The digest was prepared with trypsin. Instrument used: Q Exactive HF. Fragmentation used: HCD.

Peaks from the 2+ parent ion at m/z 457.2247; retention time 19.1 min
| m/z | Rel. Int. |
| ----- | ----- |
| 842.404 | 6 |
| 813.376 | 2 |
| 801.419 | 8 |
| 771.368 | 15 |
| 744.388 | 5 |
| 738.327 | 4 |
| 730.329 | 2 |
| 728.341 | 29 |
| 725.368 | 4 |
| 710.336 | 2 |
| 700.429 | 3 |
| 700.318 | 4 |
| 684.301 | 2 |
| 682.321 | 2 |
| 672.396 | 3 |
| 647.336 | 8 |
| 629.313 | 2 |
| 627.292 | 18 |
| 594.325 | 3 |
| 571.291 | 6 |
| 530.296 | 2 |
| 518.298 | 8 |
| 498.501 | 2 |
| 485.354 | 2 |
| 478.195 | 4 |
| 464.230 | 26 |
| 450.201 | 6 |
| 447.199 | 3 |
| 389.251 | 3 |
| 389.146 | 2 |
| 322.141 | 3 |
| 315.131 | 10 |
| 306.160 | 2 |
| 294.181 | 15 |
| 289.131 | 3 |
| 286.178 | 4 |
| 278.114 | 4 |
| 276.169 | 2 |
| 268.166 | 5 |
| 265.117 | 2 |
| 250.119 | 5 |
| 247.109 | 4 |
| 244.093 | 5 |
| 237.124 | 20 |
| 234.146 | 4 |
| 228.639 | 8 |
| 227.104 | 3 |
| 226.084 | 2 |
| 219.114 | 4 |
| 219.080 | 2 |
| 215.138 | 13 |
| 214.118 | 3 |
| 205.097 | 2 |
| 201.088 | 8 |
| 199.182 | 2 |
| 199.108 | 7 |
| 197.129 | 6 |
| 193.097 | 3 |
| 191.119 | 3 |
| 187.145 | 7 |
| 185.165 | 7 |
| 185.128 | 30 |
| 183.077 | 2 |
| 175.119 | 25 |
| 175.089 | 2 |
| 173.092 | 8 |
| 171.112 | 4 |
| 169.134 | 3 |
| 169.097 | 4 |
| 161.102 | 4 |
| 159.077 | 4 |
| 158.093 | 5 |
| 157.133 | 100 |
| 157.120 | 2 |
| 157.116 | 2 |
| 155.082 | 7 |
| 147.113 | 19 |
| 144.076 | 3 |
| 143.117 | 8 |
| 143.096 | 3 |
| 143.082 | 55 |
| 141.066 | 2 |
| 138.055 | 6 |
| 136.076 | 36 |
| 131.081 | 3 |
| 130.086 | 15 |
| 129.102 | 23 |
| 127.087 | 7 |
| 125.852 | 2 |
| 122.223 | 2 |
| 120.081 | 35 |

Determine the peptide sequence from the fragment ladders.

Taking the precursor at m/z 457.2247 with its charge of 2+, we get a neutral mass of 912.435 Da.

y ions in order from the C-terminus, measured from water plus a proton (19.018):
y1 147.113: +128.095 = K
y2 294.181: +147.068 = F
y4 571.291: +277.110 = maybe N + Y; order not shown
y6 771.368: +200.077 = maybe A + E; order not shown
y7 842.404: +71.036 = A
Final y -> MH+: 71.04 = A

The b series is read from the N-terminus and starts from a proton (1.007):
b2 143.082: +142.075 = a mass that would fit A + A
b3 214.118: +71.036 = A

Across the two ladders, b 214.118 to the complement of y 571.291: 129.04 = E

Combined: AAAE[277.110 Da]FK. These steps give only the mass of each gap.

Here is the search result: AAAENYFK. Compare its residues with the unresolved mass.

277.110 = NY (calculated 277.106)
Whole peptide: calculated 912.434 Da, measured 912.435.

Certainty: confident
Assigned peaks:
* 120.081 = imm F
* 129.102 = y1-H2O
* 130.086 = y1-NH3
* 136.076 = imm Y
* 143.082 = b2
* 147.113 = y1
* 214.118 = b3
* 276.169 = y2-H2O
* 294.181 = y2
* 315.131 = internal-AEN
* 478.195 = internal-AENY
* 571.291 = y4
* 682.321 = y5-H2O
* 771.368 = y6
* 842.404 = y7